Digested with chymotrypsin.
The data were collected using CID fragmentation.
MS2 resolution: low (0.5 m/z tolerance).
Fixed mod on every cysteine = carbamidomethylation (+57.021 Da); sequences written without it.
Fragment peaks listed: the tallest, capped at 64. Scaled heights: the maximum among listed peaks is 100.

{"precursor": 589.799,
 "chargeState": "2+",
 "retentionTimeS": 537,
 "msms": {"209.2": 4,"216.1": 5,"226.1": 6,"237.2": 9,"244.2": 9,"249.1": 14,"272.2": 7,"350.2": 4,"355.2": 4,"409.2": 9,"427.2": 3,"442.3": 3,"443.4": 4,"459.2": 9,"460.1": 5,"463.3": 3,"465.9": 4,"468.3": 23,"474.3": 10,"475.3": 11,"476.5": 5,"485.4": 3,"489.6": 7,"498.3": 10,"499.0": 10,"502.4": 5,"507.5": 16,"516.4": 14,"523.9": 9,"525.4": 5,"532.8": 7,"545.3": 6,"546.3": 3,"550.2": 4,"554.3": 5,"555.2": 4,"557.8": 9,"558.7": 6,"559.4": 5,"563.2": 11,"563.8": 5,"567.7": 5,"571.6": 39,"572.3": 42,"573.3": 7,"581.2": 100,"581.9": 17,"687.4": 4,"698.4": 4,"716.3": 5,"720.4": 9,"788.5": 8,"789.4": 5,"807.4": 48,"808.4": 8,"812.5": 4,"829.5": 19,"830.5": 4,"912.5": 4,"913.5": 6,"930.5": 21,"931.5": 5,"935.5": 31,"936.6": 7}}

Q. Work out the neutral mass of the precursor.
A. Multiplying (m/z − 1.00728) by 2 gives a neutral mass of 1177.583 Da.

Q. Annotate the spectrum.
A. 249.1 = y2 +TE, 350.2 = y3 +T, 463.3 = y4 +L, 720.4 = y6 +KE, 807.4 = y7 +S, 935.5 = y8 +K, 468.3 = y8^2+, 532.8 = y9^2+ +E, 244.2 = b2 +NE, 459.2 = b4 +KS, 716.3 = b6 +KE, 829.5 = b7 +L, 930.5 = b8 +T, 516.4 = b9^2+ +T, 523.9 = y9-H2O^2+, 226.1 = b2-H2O, 355.2 = b3-NH3, 442.3 = b4-NH3, 698.4 = b6-H2O, 812.5 = b7-NH3, 912.5 = b8-H2O, 913.5 = b8-NH3, 216.1 = a2, 581.2 = precursor-H2O^2+, 808.4 = y7 isotope, 830.5 = b7 isotope, 931.5 = b8 isotope, 936.6 = y8 isotope

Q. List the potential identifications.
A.
1. NEKSKELTTE 0.99

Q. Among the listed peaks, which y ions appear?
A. y2, y3, y4, y6, y7, y8 and y9.

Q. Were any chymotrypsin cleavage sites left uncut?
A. The number of missed sites is 1: after L7.

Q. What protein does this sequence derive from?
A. Keratin, type I cytoskeletal 10 (KRT10, P13645), residues 341 to 350.

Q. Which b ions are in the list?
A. b2, b4, b6, b7, b8 and b9.